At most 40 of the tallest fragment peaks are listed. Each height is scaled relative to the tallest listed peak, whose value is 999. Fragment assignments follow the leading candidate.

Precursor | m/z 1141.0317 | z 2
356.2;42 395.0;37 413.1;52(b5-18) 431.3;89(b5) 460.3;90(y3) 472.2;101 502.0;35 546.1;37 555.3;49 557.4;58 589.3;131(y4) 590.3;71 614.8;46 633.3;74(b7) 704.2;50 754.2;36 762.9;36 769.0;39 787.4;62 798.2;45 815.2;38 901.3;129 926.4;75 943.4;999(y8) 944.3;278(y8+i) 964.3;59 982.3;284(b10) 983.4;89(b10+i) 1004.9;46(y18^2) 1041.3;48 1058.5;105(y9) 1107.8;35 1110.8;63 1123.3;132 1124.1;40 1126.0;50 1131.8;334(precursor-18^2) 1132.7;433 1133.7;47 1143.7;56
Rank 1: SGKGTAMAYDQIDGAPEERER
ID confidence: 0.99
Matched intensity: 57%
Cleavages seen: 8 of 20
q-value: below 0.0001
Protein's organism: Bacillus subtilis

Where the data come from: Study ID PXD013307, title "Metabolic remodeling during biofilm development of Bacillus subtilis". Sample origin: Bacillus subtilis subsp. subtilis NCIB 3610 = ATCC 6051 = DSM 10. Conditions of this sample: strain: NCIB 3610; material: pellicle biofilm cells; time: 32 h. Proteolytic enzyme: trypsin. Spectra were acquired by HCD fragmentation. Fragment m/z values are accurate only to about 0.5.